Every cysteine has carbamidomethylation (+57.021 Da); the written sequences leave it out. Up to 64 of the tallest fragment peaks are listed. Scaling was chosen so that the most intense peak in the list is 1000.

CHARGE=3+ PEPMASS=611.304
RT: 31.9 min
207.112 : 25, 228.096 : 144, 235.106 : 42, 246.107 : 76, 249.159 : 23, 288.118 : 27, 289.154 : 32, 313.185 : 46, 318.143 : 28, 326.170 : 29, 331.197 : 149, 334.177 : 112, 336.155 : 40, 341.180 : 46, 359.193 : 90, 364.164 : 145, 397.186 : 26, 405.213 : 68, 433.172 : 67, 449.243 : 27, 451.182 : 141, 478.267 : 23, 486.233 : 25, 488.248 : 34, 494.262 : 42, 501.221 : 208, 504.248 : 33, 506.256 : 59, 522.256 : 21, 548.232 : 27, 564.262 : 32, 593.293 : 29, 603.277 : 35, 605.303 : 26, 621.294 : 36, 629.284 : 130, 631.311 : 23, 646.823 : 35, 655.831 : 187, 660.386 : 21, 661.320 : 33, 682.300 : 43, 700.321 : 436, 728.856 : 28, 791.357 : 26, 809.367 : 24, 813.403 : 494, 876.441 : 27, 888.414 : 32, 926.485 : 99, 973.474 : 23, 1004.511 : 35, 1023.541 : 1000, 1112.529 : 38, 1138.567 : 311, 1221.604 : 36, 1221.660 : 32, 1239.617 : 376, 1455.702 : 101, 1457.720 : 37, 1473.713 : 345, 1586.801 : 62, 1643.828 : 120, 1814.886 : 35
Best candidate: STGLYATDPILAQHGCK (firm, 99%)
Modified residues: only the fixed ones
Theoretical neutral mass: 1830.8934 Da
Backbone bonds with an ion: 13 of 16
Organism: Caulobacter vibrioides
Neutral mass: 1830.890 Da
Annotation: 1023.541 -> y9, 813.403 -> y7, 700.321 -> y6, 1239.617 -> y11, 1473.713 -> y13, 1138.567 -> y10, 501.221 -> y4, 655.831 -> y12++, 331.197 -> a4, 364.164 -> y3, 228.096 -> b3-H2O, 451.182 -> internal YATD, 629.284 -> y5, 1643.828 -> y15, 334.177 -> internal GLY, 1455.702 -> y13-H2O, 926.485 -> y8, 359.193 -> b4, 246.107 -> b3, 405.213 -> internal GLYA, 1586.801 -> y14, 313.185 -> internal LAQ, 341.180 -> b4-H2O, 494.262 -> a5, 235.106 -> internal YA, 336.155 -> internal YAT, 1221.604 -> y11-H2O, 646.823 -> y12-H2O++, 504.248 -> b5-H2O, 888.414 -> b9-H2O, 593.293 -> b6, 326.170 -> internal DPI, 318.143 -> internal YAT-H2O, 728.856 -> y13-NH3++, 288.118 -> internal ATD, 605.303 -> p-H2O+++, 791.357 -> b8-H2O, 207.112 -> internal YA-CO, 809.367 -> b8, 522.256 -> b5, 660.386 -> internal PILAQH

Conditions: The analysed material came from Caulobacter vibrioides NA1000. Sample details: strain: NA1000; material: whole cells. Proteolytic enzyme: trypsin. Spectrometer: timsTOF Pro.